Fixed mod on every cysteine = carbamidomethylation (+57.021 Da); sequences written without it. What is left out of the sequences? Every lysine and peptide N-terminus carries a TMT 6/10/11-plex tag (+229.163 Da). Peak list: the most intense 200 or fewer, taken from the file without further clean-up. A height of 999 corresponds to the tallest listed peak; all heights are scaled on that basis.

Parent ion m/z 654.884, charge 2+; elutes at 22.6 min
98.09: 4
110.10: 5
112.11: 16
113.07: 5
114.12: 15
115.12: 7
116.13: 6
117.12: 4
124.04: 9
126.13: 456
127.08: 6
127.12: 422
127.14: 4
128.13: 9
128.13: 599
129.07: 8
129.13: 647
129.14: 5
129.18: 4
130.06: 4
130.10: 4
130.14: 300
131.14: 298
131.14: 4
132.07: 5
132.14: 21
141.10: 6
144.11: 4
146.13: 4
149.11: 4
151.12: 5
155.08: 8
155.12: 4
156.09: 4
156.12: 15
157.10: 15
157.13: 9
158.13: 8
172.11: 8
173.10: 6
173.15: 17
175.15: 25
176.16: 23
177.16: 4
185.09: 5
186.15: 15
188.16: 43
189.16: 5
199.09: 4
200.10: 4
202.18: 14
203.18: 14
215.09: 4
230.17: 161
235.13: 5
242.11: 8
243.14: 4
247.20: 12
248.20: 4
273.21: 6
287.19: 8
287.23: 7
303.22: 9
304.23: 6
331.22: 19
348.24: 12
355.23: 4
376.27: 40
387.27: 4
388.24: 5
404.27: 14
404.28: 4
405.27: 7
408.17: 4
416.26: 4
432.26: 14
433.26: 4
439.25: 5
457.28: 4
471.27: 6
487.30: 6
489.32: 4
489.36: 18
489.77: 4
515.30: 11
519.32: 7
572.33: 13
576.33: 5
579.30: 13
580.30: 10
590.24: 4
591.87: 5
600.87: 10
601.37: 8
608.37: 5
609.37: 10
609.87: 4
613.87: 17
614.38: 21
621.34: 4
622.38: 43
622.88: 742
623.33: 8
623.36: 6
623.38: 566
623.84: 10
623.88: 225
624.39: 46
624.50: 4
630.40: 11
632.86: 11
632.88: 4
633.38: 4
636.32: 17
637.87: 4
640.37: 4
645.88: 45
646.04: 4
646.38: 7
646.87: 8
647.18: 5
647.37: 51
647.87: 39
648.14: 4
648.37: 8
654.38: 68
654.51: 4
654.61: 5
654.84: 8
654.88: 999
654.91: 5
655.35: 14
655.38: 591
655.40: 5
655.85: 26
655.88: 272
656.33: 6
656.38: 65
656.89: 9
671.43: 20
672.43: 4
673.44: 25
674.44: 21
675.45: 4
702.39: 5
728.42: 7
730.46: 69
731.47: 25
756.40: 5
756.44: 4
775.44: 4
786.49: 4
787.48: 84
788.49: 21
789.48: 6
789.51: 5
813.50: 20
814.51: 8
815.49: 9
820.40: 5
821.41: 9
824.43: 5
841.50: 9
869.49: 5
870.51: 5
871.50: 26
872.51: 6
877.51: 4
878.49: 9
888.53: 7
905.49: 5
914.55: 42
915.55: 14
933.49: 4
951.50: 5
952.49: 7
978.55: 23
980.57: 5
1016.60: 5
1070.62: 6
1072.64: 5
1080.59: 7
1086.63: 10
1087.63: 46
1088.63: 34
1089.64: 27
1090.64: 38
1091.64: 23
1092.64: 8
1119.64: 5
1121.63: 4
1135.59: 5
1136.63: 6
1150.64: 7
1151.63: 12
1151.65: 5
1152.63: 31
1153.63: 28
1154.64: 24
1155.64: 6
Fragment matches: 376.27 [y1], 489.36 [y2], 673.44 [y4], 730.46 [y5], 877.51 [y6], 439.25 [y6 2+], 978.55 [y7], 331.22 [b1], 432.26 [b2], 579.30 [b3], 636.32 [b4], 820.40 [b6], 933.49 [b7], 813.50 [y6-CH4SO], 914.55 [y7-CH4SO], 515.30 [b3-CH4SO], 572.33 [b4-CH4SO], 756.40 [b6-CH4SO], 869.49 [b7-CH4SO], 303.22 [a1], 404.27 [a2], 905.49 [a7], 622.88 [precursor-CH4SO 2+], 645.88 [precursor-H2O 2+], 654.88 [precursor 2+], 230.17 [tag ion], 126.13 [reporter ion], 127.12 [reporter ion], 127.14 [reporter ion], 128.13 [reporter ion], 128.13 [reporter ion], 129.13 [reporter ion], 129.14 [reporter ion], 130.14 [reporter ion], 131.14 [reporter ion], 131.14 [reporter ion], 132.14 [reporter ion isotope], 405.27 [a2 isotope], 580.30 [b3 isotope], 623.38 [precursor-CH4SO 2+ isotope], 623.88 [precursor-CH4SO 2+ 2nd isotope], 624.39 [precursor-CH4SO 2+ 3rd isotope], 646.38 [precursor-H2O 2+ isotope], 655.38 [precursor 2+ isotope], 655.88 [precursor 2+ 2nd isotope], 656.38 [precursor 2+ 3rd isotope], 731.47 [y5 isotope], 814.51 [y6-CH4SO isotope], 915.55 [y7-CH4SO isotope]
Possible peptides:
1. TTM(ox)GPSLK 80%
Neutral mass: 1307.753 Da

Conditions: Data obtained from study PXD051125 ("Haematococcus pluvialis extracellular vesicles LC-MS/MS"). Sample conditions: organism: Haematococcus pluvialis; material: extracellular vesicles from culture medium; treatment: high light (350 µmol/m2/s) and sodium acetate (45 mM) stress; extract: exosome protein extraction kit, tryptic peptides; method: TMT labelling, HPLC fractionation, LC-MS/MS. Digest: trypsin.